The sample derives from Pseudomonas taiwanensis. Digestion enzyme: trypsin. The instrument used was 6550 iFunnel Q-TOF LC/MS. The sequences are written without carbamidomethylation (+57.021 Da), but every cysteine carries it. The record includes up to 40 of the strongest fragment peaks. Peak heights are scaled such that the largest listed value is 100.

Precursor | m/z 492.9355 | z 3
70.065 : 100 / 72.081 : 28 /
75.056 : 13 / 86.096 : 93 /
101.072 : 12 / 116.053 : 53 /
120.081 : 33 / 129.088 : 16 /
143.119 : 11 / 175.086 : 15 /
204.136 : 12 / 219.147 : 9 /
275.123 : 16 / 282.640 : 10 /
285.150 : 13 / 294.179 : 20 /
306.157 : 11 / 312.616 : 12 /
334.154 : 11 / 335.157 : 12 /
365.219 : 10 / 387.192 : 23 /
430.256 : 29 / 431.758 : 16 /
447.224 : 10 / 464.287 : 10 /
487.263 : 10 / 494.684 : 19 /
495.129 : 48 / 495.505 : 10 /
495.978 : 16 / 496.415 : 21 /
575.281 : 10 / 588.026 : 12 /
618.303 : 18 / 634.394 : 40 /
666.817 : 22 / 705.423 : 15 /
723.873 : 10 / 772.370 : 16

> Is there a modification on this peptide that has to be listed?
No, none to report.

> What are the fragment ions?
- 294.179: y2+ +FK
- 365.219: y3+ +A
- 464.287: y4+ +V
- 634.394: y6+ +GL
- 705.423: y7+ +A
- 430.256: y9++ +PG
- 334.154: b2+ +FW
- 618.303: b5+ +LGN
- 772.370: b7+ +PG
- 306.157: a2+
- 487.263: prec-NH3+++
- 70.065: immonium P
- 72.081: immonium V
- 86.096: immonium L/I
- 120.081: immonium F

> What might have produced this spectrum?
FWLGNPGAGLVAFK (confidence 0.99)

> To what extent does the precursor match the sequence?
The m/z calculates to 492.9381, so the error is -5.3 ppm.

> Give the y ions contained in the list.
y2, y3, y4, y6, y7 and y9.

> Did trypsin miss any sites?
None present.

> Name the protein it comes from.
WG repeat-containing protein (HU747_22585, A0ABR6VDZ6), residues 242 to 255.